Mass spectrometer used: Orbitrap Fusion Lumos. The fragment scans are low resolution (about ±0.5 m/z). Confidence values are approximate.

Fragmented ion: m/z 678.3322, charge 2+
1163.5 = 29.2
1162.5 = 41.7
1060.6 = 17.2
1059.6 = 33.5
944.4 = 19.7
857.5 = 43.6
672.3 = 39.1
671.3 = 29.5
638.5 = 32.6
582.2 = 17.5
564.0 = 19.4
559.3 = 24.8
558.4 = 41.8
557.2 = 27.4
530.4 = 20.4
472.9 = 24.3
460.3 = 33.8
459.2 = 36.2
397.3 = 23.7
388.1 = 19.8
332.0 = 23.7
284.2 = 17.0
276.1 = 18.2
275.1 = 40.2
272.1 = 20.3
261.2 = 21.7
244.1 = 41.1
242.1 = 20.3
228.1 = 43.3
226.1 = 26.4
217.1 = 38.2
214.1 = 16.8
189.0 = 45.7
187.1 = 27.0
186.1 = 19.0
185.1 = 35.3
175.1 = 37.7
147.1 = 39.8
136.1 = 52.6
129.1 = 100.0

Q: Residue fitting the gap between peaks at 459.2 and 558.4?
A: The interval measures 99.2 and matches valine (V), residue mass 99.1.

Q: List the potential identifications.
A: LCDS(+79.97)GELVAIKK (very strong, 99%)

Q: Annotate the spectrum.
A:
y1-H2O 129.1
y1 147.1
a2 189.0
b2 217.1
y2 275.1
b3 332.0
y3 388.1
y4 459.2
y5 558.4
y6 671.3
y8 857.5

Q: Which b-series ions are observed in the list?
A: b2 and b3.

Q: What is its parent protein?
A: Glycogen synthase kinase-3 beta (Gsk3b, P18266), residues 75 to 86.